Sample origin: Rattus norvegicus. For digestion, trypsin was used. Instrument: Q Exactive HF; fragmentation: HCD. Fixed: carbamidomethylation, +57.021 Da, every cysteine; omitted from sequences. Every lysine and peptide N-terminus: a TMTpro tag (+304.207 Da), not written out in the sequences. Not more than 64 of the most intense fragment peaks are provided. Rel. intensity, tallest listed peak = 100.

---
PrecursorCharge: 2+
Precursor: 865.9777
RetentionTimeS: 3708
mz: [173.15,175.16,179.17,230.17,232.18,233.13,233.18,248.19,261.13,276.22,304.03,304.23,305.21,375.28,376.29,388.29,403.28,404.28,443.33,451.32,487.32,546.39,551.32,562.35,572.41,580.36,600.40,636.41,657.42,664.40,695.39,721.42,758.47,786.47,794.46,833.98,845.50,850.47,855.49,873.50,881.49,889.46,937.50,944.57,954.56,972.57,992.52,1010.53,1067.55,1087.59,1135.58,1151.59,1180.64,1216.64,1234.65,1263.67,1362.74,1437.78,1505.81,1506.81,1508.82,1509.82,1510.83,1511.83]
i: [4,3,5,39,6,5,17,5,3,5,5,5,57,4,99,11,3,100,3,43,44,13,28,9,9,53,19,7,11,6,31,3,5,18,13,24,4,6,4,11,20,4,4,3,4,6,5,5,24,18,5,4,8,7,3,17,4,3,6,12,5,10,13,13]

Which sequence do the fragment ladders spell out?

Converting the precursor at m/z 865.9777 (2+) to neutral mass gives 1729.941 Da.

y series read C-terminus first; origin at water plus a proton (19.018):
y1 451.32: +432.30 = K(+304.21)
y2 580.36: +129.04 = E
y3 695.39: +115.03 = D
y4 794.46: +99.07 = V
y5 881.49: +87.03 = S
y6 1010.53: +129.04 = E
y7 1067.55: +57.02 = G
y8 1180.64: +113.09 = L/I
Spacing between the final y ion and MH+: 550.31 = a gap, perhaps M(+15.99) + V, after taking off the terminal +304.21

Starting from a proton (1.007), the b series reads from the N-terminus:
b1 404.28: +403.27 = V with the terminal +304.21
b2 551.32: +147.04 = M(+15.99)
b3 664.40: +113.08 = L/I
b4 721.42: +57.02 = G
b5 850.47: +129.05 = E
b6 937.50: +87.03 = S
b8 1151.59: +214.09 = a gap, perhaps D + V
Remaining mass between the last b ion and MH+ - H2O: 561.35 = a gap, perhaps E + K(+304.21)

The spectrum is assigned to VM(+15.99)IGESVDEK, calculated mass 1729.942 Da. These steps cannot tell L from I.

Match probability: 99%
Annotation: int(M(+15.99)I-CO) = 233.13, int(M(+15.99)I) = 261.13, intact tag = 305.21, a1 = 376.29, b1 = 404.28, y1 = 451.32, b2-CH4SO = 487.32, b2 = 551.32, y2-H2O = 562.35, y2 = 580.36, b3-CH4SO = 600.40, a3 = 636.41, b4-CH4SO = 657.42, b3 = 664.40, y3 = 695.39, b4 = 721.42, b5-CH4SO = 786.47, y4 = 794.46, p-CH4SO^2+ = 833.98, b5 = 850.47, b6-CH4SO = 873.50, y5 = 881.49, b6 = 937.50, b7-CH4SO = 972.57, y6-H2O = 992.52, y6 = 1010.53, y7 = 1067.55, b8-CH4SO = 1087.59, b8 = 1151.59, y8 = 1180.64, b9-CH4SO = 1216.64, y9-CH4SO = 1263.67